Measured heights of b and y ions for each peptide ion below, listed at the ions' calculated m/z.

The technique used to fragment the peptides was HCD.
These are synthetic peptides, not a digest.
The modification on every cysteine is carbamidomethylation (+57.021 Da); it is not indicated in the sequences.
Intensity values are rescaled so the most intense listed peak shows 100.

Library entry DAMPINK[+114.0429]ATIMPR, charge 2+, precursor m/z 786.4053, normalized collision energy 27
(175.119, 6) y1;
(187.071, 7) b2;
(272.172, 14) y2;
(318.112, 4) b3;
(403.212, 13) y3;
(415.165, 3) b4;
(516.296, 4) y4;
(522.785, 5) y8++;
(617.344, 10) y5;
(627.853, 100) y10++;
(688.381, 16) y6;
(693.373, 15) y11++;
(728.892, 5) y12++;
(930.519, 7) y7;
(955.467, 4) b8;
(1044.562, 20) y8;
(1157.646, 5) y9;
(1254.699, 33) y10;
(1300.639, 2) b11

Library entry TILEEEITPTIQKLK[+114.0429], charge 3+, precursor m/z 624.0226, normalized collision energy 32
(215.139, 67) b2;
(261.156, 22) y1;
(328.223, 9) b3;
(372.242, 3) y5++;
(374.240, 17) y2;
(457.266, 9) b4;
(471.293, 73) y7++;
(502.335, 38) y3;
(521.816, 8) y8++;
(586.308, 13) b5;
(630.393, 39) y4;
(715.351, 38) b6;
(743.477, 34) y5;
(828.435, 8) b7;
(844.525, 26) y6;
(929.483, 5) b8;
(941.578, 100) y7;
(1042.625, 27) y8;
(1155.710, 6) y9;
(1284.752, 2) y10;
(1413.795, 2) y11

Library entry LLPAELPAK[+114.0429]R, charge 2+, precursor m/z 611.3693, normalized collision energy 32
(175.119, 8) y1;
(227.175, 6) b2;
(324.228, 1) b3;
(488.294, 2) y3;
(498.285, 87) y8++;
(524.308, 4) b5;
(554.827, 4) y9++;
(585.347, 100) y4;
(698.431, 27) y5;
(827.473, 37) y6;
(898.510, 28) y7;
(995.563, 48) y8

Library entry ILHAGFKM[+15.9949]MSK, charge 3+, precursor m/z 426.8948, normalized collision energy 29
(147.113, 45) y1;
(227.175, 11) b2;
(234.145, 17) y2;
(364.234, 14) b3;
(365.185, 11) y3;
(422.706, 5) y7++;
(458.225, 18) y8++;
(512.221, 15) y4;
(526.754, 100) y9++;
(583.296, 45) y10++;
(639.361, 3) b6;
(640.316, 4) y5;
(844.406, 26) y7;
(915.443, 37) y8

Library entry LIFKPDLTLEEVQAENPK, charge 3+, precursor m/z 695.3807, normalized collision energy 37
(147.113, 15) y1;
(227.175, 45) b2;
(244.166, 100) y2;
(358.208, 51) y3;
(374.244, 9) b3;
(414.255, 1) b7++;
(464.779, 3) b8++;
(487.251, 26) y4;
(502.339, 4) b4;
(558.288, 69) y5;
(585.842, 1) b10++;
(686.347, 56) y6;
(714.419, 6) b6;
(785.415, 33) y7;
(791.902, 1) y14++;
(827.503, 14) b7;
(914.458, 22) y8;
(928.550, 28) b8;
(1041.634, 10) b9;
(1043.500, 16) y9;
(1156.584, 4) y10;
(1170.677, 6) b10;
(1257.632, 2) y11;
(1299.719, 6) b11;
(1582.796, 2) y14

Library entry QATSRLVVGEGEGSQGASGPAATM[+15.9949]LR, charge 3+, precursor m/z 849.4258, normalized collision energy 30
(175.119, 13) y1;
(200.103, 9) b2;
(288.203, 8) y2;
(301.151, 2) b3;
(329.188, 1) b6++;
(388.210, 31) y7++;
(416.721, 9) y8++;
(435.238, 6) y3;
(460.237, 2) y9++;
(521.288, 1) b10++;
(536.286, 30) y4;
(588.296, 3) y12++;
(607.323, 26) y5;
(642.831, 5) b13++;
(657.368, 8) b6;
(660.322, 6) y14++;
(678.360, 14) y6;
(750.376, 2) b15++;
(753.354, 2) y16++;
(756.436, 43) b7;
(775.413, 63) y7;
(778.887, 13) b16++;
(814.405, 7) b17++;
(832.435, 80) y8;
(846.386, 2) y18++;
(855.505, 100) b8;
(857.921, 2) b18++;
(895.921, 2) y19++;
(912.526, 9) b9;
(919.467, 81) y9;
(990.504, 26) y10;
(1041.569, 28) b10;
(1047.525, 57) y11;
(1098.590, 8) b11;
(1175.584, 12) y12;
(1227.633, 18) b12;
(1262.616, 4) y13;
(1284.654, 10) b13;
(1319.637, 4) y14;
(1371.686, 10) b14;
(1499.745, 2) b15;
(1556.766, 2) b16